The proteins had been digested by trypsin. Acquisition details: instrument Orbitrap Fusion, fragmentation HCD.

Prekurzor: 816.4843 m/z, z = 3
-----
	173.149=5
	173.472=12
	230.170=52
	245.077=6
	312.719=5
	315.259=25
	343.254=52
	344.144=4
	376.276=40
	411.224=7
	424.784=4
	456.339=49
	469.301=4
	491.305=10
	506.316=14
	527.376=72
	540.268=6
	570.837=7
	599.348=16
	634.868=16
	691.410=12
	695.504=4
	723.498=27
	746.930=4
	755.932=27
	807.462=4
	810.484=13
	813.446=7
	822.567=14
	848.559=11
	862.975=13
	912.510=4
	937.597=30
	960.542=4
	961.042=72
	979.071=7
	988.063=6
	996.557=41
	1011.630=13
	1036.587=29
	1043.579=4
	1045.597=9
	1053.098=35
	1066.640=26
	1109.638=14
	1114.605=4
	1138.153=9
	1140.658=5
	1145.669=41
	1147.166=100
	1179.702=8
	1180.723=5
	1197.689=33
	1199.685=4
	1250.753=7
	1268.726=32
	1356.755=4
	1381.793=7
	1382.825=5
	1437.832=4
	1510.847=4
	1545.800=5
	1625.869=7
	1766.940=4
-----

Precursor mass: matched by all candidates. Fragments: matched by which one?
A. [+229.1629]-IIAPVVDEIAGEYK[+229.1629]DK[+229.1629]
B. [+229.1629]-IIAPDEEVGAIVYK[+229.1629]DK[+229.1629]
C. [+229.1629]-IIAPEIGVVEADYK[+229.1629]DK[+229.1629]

Answer: A

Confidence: very strong, 99%
Peak labels: 230.170 = tag ion | 245.077 = DE internal | 315.259 = a1 | 343.254 = b1 | 344.144 = VDE internal | 376.276 = y1 | 411.224 = PVVD internal | 424.784 = y3 2+ | 456.339 = b2 | 491.305 = y2 | 506.316 = y4 2+ | 527.376 = b3 | 540.268 = PVVDE internal | 570.837 = y5 2+ | 599.348 = y6 2+ | 634.868 = y7 2+ | 691.410 = y8 2+ | 695.504 = a5 | 723.498 = b5 | 746.930 = y9-H2O 2+ | 755.932 = y9 2+ | 810.484 = prec-H2O 3+ | 813.446 = y10 2+ | 822.567 = b6 | 848.559 = y3 | 862.975 = y11 2+ | 912.510 = y12 2+ | 937.597 = b7 | 961.042 = y13 2+ | 979.071 = b14 2+ | 996.557 = y14 2+ | 1011.630 = y4 | 1036.587 = b15 2+ | 1053.098 = y15 2+ | 1066.640 = b8 | 1140.658 = y5 | 1197.689 = y6 | 1250.753 = b10 | 1268.726 = y7 | 1381.793 = y8 | 1510.847 = y9 | 1625.869 = y10